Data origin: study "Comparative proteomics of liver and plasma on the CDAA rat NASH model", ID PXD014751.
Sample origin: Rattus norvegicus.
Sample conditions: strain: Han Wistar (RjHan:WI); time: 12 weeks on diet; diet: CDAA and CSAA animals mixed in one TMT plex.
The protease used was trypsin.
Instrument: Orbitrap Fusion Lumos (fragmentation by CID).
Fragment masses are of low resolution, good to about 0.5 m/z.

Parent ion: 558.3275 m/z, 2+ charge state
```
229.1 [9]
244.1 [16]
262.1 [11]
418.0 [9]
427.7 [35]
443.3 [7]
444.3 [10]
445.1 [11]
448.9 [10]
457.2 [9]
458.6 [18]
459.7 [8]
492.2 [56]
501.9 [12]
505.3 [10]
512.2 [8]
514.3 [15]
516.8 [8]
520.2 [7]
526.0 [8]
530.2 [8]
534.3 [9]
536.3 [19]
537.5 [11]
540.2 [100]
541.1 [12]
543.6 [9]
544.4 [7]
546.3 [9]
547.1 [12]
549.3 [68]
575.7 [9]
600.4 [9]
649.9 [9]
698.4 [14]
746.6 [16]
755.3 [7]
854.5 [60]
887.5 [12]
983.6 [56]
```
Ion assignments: y2 262.1; y4 418.0; y5 547.1; b4 698.4; b6 854.5; b7 983.6; y2-18 244.1; y5-17 530.2; y7-18 755.3; parent-18^2 549.3
Shortlist:
1. (tmt)-LLLEGVEN | 99%
PTMs: a TMT 6/10/11-plex tag on the N-terminus
Chemical formula: C47[13C]4H87N10[15N]O16
Precursor error: -2.9 ppm
Matched intensity: 36%
Backbone bonds with an ion: 4 of 7
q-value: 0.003
Protein match: Long-chain-fatty-acid--CoA ligase 1 (Acsl1, P18163)
Position in protein: 209-216
Protein's organism: Rattus norvegicus
Measured neutral mass: 1114.640 Da
Cleavage: one end was not made by the enzyme